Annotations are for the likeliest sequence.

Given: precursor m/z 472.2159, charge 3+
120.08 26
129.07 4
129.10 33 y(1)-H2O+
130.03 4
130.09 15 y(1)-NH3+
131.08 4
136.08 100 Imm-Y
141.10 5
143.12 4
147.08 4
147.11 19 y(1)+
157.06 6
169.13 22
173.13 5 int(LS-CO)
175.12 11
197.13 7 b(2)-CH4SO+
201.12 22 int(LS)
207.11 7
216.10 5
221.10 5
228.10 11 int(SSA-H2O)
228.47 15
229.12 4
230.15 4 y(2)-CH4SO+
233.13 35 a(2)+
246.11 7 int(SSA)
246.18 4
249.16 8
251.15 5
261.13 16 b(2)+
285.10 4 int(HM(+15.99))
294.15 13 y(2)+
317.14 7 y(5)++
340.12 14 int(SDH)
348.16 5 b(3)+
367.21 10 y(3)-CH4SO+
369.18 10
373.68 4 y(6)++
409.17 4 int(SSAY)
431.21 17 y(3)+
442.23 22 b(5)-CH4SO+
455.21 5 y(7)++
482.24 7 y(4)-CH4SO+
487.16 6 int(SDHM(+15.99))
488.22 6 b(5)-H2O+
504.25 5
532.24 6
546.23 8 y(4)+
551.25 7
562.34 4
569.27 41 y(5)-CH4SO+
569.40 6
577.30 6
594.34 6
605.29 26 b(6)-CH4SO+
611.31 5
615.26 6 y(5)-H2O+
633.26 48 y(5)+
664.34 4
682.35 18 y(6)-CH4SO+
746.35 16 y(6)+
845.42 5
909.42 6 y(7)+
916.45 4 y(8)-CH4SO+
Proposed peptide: M(+15.99)LSSAYISDHM(+15.99)K
How sure: 0.99
Mass error: -0.7 ppm; Bonds covered: 9 of 11; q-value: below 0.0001; Precursor neutral mass: 1413.626 Da; Residues whose order the peaks leave open: M1-L2, S4-A5

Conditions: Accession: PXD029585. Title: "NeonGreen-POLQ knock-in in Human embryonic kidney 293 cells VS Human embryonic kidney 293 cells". Origin (species): Homo sapiens. Sample details: strain: HEK-293T; material: nuclear extract; extract: mNeonGreen-Trap immunoprecipitation. The proteins were cleaved with trypsin. Spectra from Orbitrap Exploris 480, fragmentation method HCD.